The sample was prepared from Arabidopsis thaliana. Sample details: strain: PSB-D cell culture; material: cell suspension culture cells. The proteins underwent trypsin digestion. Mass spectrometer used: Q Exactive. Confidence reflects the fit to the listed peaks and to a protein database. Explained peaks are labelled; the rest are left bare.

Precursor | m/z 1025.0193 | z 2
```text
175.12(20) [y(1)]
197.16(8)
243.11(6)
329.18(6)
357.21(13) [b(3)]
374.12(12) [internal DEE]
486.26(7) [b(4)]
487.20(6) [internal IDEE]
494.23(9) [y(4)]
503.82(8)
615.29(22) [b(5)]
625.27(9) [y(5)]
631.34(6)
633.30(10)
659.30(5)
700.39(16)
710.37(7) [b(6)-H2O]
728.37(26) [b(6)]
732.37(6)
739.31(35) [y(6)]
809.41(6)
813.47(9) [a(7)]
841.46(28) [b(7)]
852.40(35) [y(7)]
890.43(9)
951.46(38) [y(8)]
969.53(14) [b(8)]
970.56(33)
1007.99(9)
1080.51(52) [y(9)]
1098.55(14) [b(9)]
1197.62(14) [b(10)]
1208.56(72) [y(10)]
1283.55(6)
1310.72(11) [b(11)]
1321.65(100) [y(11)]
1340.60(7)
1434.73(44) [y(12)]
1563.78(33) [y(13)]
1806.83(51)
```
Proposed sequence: KIDEEILQEVINMGFDR (99%)
PTMs: none; Error: -0.4 ppm; Share of listed intensity explained: 77%; Precursor neutral mass: 2048.024 Da; Residues whose order the peaks leave open: K1-D3, G14-D16